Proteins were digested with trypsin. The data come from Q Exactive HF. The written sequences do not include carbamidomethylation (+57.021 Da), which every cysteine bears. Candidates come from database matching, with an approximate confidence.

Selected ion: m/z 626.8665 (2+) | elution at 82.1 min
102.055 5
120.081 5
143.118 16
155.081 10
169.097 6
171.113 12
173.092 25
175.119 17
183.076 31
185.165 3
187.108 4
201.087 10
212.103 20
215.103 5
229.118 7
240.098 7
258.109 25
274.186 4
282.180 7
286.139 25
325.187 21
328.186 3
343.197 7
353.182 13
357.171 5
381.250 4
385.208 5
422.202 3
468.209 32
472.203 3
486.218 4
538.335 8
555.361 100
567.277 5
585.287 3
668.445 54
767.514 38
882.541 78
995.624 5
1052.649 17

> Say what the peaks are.
y1 +R at 175.119, y2 +V at 274.186, y5 +PAI at 555.361, y6 +I at 668.445, y7 +V at 767.514, y8 +D at 882.541, y9 +L at 995.624, y10 +G at 1052.649, b2 +EA at 201.087, b3 +G at 258.109, b5 +LD at 486.218, b6 +V at 585.287, y5-NH3 at 538.335, b2-H2O at 183.076, b3-H2O at 240.098, b4-H2O at 353.182, b5-H2O at 468.209, b6-H2O at 567.277, a1 at 102.055, a2 at 173.092, internal GL-CO at 143.118, internal PA at 169.097, internal GL at 171.113, internal DV-CO at 187.108, internal DV at 215.103, internal LD at 229.118, internal IPA at 282.180, internal GLD at 286.139, internal LDV at 328.186, internal VIPA at 381.250, internal GLDV at 385.208

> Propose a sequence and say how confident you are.
EAGLDVIPAIVR
Confidence: secure

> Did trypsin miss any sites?
No missed cleavages.

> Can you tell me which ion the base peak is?
At m/z 555.361 the ion is y5, which denotes the last 5 residues (PAIVR), charge 1+.

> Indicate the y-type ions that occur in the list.
y1, y2, y5, y6, y7, y8, y9 and y10.

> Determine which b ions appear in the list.
b2, b3, b5 and b6.